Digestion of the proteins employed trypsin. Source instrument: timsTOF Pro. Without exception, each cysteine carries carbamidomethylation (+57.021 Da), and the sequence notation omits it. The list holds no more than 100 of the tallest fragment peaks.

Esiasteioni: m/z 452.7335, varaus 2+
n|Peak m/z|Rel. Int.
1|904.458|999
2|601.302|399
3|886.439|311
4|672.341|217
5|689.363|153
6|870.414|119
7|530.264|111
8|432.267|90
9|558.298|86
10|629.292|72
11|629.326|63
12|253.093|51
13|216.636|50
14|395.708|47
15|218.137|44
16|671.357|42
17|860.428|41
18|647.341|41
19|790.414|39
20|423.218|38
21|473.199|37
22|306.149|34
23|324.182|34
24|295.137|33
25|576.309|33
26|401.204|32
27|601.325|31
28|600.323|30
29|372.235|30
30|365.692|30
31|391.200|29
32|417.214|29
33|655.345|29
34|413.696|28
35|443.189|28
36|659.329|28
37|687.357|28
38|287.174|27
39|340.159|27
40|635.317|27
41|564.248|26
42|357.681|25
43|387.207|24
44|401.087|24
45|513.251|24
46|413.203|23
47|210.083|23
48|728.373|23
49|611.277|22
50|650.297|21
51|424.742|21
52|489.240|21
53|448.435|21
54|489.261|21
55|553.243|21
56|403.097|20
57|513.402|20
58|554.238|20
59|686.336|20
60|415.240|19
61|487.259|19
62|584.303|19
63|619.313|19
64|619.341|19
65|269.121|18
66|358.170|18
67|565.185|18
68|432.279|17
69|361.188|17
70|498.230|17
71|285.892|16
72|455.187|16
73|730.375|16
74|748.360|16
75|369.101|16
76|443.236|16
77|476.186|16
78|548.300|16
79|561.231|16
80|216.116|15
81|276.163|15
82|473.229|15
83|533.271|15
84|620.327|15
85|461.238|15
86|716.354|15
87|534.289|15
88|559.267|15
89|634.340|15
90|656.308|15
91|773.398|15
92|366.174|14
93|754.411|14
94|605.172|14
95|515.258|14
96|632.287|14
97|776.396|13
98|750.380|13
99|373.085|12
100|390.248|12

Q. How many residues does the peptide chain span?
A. A total of 8 residues.

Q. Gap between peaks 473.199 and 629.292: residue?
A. The peaks are 156.093 apart, matching arginine (R) with residue mass 156.101.

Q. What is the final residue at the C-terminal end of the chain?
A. Arginine [R].

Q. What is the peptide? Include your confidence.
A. NTAADRTR
Conf.: 0.98
Other contenders: none in contention

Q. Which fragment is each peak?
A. 904.458 parent, 601.302 y5-NH3, 672.341 y6-NH3, 689.363 y6, 530.264 y4-NH3, 432.267 y3, 629.292 b6, 395.708 y7(2+), 671.357 y6-H2O, 790.414 y7, 473.199 b5, 306.149 b6-H2O(2+), 600.323 y5-H2O, 340.159 b4-H2O, 611.277 b6-H2O, 415.240 y3-NH3, 269.121 b3-H2O, 358.170 b4, 455.187 b5-H2O, 276.163 y2, 773.398 y7-NH3

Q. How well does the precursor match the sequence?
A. The m/z should be 452.7334 in theory, so the error is +0.2 ppm.

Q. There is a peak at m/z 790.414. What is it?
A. The identity of the m/z 790.414 peak is y7: the last 7 residues (TAADRTR), charge 1+.

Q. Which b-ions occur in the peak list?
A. b4, b5 and b6.

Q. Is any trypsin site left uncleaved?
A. Missed sites: 1, after R6.